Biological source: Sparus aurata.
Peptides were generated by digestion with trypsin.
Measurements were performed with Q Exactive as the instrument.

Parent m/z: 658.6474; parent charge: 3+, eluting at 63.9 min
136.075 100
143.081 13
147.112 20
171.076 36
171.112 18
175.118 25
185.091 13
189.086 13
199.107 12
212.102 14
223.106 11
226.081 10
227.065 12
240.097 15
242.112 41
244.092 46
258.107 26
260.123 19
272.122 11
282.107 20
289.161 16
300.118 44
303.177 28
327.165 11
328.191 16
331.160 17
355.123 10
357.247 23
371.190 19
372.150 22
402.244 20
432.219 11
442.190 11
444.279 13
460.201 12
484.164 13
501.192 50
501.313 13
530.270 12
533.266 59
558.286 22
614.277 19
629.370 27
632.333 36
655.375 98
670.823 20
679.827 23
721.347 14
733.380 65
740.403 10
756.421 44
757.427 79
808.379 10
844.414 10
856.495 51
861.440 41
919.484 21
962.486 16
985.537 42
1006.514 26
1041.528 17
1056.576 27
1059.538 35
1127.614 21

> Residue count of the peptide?
Residue count: 18.

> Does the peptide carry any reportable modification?
Reportable modification: yes; carbamidomethylation on C9.

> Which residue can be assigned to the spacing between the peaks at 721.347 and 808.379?
Observed 87.032, residue mass 87.032, matched to serine (S).

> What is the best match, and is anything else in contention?
SKGDGLYSC(cam)SYTPNSPLK
How sure: 99%
Also possible: none found

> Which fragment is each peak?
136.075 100 immonium Y
143.081 13 unassigned
147.112 20 y1
171.076 36 unassigned
171.112 18 unassigned
175.118 25 unassigned
185.091 13 unassigned
189.086 13 unassigned
199.107 12 b2-NH3
212.102 14 unassigned
223.106 11 b5^2
226.081 10 unassigned
227.065 12 unassigned
240.097 15 unassigned
242.112 41 unassigned
244.092 46 unassigned
258.107 26 unassigned
260.123 19 unassigned
272.122 11 unassigned
282.107 20 unassigned
289.161 16 unassigned
300.118 44 unassigned
303.177 28 unassigned
327.165 11 unassigned
328.191 16 y6^2
331.160 17 unassigned
355.123 10 unassigned
357.247 23 y3
371.190 19 unassigned
372.150 22 unassigned
402.244 20 unassigned
432.219 11 unassigned
442.190 11 unassigned
444.279 13 y4
460.201 12 unassigned
484.164 13 unassigned
501.192 50 unassigned
501.313 13 unassigned
530.270 12 unassigned
533.266 59 unassigned
558.286 22 b6
614.277 19 unassigned
629.370 27 unassigned
632.333 36 unassigned
655.375 98 y6
670.823 20 unassigned
679.827 23 unassigned
721.347 14 b7
733.380 65 unassigned
740.403 10 unassigned
756.421 44 y7
757.427 79 unassigned
808.379 10 b8
844.414 10 unassigned
856.495 51 unassigned
861.440 41 unassigned
919.484 21 y8
962.486 16 unassigned
985.537 42 unassigned
1006.514 26 y9
1041.528 17 unassigned
1056.576 27 unassigned
1059.538 35 unassigned
1127.614 21 unassigned
Probably co-isolated: STAAEVQQVLNR, 2+, precursor 658.35. Ions: 175.118 is y1, 189.086 is b2, 260.123 is b3, 289.161 is y2, 331.160 is b4, 402.244 is y3, 460.201 is b5, 501.313 is y4, 629.370 is y5, 757.427 is y6, 856.495 is y7, 985.537 is y8, 1056.576 is y9, 1127.614 is y10